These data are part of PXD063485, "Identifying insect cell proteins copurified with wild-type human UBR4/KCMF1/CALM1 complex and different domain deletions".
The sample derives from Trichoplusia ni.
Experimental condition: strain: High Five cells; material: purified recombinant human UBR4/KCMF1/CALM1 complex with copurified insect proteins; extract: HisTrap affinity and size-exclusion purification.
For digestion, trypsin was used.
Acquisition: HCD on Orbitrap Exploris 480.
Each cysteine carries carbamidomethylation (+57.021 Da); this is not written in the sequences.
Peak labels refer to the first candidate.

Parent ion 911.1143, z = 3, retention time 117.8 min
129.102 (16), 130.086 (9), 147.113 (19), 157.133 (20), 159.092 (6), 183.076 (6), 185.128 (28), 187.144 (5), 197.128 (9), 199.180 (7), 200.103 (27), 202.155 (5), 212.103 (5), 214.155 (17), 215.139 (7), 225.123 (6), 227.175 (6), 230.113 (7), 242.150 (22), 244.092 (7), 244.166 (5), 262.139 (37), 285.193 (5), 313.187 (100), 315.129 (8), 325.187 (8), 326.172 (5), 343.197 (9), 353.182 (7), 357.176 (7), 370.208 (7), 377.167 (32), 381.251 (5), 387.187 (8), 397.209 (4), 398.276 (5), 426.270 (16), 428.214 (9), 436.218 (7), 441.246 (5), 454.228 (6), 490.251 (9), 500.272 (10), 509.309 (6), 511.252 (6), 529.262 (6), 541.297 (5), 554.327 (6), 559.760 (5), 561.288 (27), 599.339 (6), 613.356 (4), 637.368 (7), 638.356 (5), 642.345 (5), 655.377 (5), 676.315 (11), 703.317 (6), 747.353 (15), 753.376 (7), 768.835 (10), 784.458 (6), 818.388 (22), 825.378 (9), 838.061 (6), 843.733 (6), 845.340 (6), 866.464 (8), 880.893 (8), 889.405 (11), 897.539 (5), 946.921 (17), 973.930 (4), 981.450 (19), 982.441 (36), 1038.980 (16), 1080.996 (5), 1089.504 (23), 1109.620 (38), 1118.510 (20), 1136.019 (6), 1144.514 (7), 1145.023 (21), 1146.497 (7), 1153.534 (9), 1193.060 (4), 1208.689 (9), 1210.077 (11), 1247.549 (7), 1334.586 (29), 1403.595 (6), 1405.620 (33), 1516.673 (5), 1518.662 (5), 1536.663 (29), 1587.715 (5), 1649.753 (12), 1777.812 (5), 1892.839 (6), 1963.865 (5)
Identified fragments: b3 = 313.187 | y2 = 262.139 | y18++ = 982.441 | y13 = 1405.620 | y3 = 377.167 | y14 = 1536.663 | y12 = 1334.586 | b2 = 185.128 | internal AQ = 200.103 | y5 = 561.288 | y20++ = 1089.504 | internal QL = 242.150 | y8 = 818.388 | y21-NH3++ = 1145.023 | y10 = 1118.510 | a2 = 157.133 | y1 = 147.113 | y9 = 981.450 | y17++ = 946.921 | internal QL-CO = 214.155 | y19++ = 1038.980 | y1-H2O = 129.102 | b4 = 426.270 | y7 = 747.353 | y15 = 1649.753 | y22++ = 1210.077 | y6 = 676.315 | y16++ = 889.405 | y14++ = 768.835 | y1-NH3 = 130.086 | y4 = 490.251 | y21++ = 1153.534 | internal LADQ = 428.214 | internal LQT = 343.197 | y15++ = 825.378 | internal TL-H2O = 197.128 | internal ADQ = 315.129 | internal LQT-H2O = 325.187 | y16-NH3++ = 880.893 | internal QT = 230.113 | internal TL = 215.139 | y11 = 1247.549 | internal QLQ = 370.208 | internal DQ = 244.092 | b6-H2O = 637.368 | internal DQL = 357.176 | y13++ = 703.317 | y17 = 1892.839 | b5 = 554.327 | internal AQLQ = 441.246 | b6-NH3 = 638.356 | a4 = 398.276 | b6 = 655.377 | internal TL-CO = 187.144 | y20-NH3++ = 1080.996 | internal QT-H2O = 212.103 | y14-H2O = 1518.662 | y10++ = 559.760 | y16 = 1777.812 | y18 = 1963.865 | a3 = 285.193 | y18-NH3++ = 973.930
Proposed peptide: IAQLQTLADQLMASEHYAADAIDDK, probability 0.99
Theoretical neutral mass: 2730.3171 Da
Error: +1.5 ppm
Share of listed intensity explained: 78%
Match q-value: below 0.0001
Source protein: Spectrin alpha chain isoform X1 (LOC113494614, A0A7E5VKL6)
Protein's organism: Trichoplusia ni
Neutral mass: 2730.321 Da